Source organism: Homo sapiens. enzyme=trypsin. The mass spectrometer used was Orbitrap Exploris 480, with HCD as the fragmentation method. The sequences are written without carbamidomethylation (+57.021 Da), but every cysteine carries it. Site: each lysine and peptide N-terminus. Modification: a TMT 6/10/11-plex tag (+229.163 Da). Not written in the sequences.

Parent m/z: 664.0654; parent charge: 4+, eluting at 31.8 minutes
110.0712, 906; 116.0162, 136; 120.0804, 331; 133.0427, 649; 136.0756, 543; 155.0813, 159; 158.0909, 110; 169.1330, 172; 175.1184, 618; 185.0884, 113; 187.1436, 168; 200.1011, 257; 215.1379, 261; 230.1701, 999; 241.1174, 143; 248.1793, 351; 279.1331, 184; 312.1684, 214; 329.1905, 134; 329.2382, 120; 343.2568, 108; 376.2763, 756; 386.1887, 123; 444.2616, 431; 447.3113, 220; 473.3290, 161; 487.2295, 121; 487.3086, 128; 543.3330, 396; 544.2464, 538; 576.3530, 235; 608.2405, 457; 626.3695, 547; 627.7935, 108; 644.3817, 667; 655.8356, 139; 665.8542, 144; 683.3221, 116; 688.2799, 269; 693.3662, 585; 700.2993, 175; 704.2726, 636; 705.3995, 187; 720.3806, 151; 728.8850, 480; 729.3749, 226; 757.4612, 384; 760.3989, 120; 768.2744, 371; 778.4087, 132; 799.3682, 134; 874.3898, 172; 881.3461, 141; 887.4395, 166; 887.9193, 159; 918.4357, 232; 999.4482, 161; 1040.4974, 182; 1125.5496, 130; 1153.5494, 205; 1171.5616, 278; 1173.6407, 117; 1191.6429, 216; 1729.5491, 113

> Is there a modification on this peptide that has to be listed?
Yes: oxidation on M20.

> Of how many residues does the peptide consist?
The peptide is 22 residues long.

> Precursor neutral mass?
The expression (m/z − 1.00728) × 4 evaluates to 2652.232 Da.

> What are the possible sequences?
VDVTLPSSYHGAVCGLCGNM[Oxidation]DR
Assignment confidence: near certain, 99%

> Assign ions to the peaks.
imm H: 110.0712
imm C(cam): 133.0427
imm Y: 136.0756
y1-NH3: 158.0909
y1: 175.1184
whole tag: 230.1701
b1: 329.2382
b2: 444.2616
b3: 543.3330
y5-CH4SO: 544.2464
y5: 608.2405
b4-H2O: 626.3695
b4: 644.3817
b11++: 693.3662
y6-CH4SO: 704.2726
b12++: 728.8850
b5: 757.4612
y6: 768.2744
b13++: 778.4087
y7: 881.3461
b9-H2O: 1173.6407
b9: 1191.6429

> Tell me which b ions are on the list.
b1, b2, b3, b4, b5, b9, b11, b12 and b13.

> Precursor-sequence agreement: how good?
Referenced to the computed m/z of 664.0647, the error is +1.0 ppm.